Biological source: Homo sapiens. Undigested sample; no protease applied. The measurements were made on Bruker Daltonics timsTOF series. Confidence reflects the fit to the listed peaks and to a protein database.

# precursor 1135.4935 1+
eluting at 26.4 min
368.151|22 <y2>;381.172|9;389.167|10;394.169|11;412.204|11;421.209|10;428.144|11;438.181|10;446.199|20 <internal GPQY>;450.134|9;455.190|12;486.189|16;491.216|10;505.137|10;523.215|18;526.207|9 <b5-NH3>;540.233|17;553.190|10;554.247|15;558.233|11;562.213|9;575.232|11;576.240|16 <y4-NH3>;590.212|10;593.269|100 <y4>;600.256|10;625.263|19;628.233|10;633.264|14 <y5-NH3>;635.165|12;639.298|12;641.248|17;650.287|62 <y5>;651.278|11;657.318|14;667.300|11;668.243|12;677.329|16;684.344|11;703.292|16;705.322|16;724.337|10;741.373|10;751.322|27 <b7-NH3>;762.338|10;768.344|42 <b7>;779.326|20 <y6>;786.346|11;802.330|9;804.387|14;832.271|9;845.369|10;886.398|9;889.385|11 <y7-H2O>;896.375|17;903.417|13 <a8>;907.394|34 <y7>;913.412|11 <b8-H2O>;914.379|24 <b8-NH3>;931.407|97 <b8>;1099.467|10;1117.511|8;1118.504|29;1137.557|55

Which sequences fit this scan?
VEQEGPQYW, very high, 99%